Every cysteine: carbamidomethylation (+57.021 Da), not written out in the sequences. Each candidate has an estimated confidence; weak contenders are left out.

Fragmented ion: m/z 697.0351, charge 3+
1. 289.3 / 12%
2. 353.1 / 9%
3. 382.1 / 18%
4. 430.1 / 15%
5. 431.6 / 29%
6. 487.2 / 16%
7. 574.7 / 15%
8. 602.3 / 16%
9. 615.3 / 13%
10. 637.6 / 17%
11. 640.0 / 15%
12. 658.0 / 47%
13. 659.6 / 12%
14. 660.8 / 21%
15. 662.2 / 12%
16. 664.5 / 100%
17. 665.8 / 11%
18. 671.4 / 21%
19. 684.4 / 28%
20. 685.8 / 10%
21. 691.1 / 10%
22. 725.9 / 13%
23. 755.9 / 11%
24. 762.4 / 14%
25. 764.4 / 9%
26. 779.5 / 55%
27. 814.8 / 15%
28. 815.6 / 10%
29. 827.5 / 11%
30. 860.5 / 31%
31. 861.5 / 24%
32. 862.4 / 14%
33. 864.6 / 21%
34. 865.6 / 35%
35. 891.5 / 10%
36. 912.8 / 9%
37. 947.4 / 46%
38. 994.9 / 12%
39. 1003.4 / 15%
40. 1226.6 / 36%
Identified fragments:
289.3 → y3+
615.3 → y6-H2O+ or b13++
664.5 → b14++
665.8 → y13++
684.4 → b7-H2O+
691.1 → precursor-H2O+++
762.4 → y7+
779.5 → y16++ or b16++
814.8 → y17++
865.6 → y18++
947.4 → y19++
Ranked matches: {"VPYTAGIGLDAIGVETDKGGR": "probable"}
Theoretical neutral mass: 2088.0851 Da
Precursor mass error: -0.8 ppm
Explained intensity: 40%
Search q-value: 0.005
Measured neutral mass: 2088.083 Da
Stretches of unproven order: V1-P2, A5-G8, L9-V14, E15-K18, G19-R21

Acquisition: Cleaved with trypsin. How were the ions fragmented? By CID. Low-resolution MS/MS; allow 0.5 m/z on fragment masses.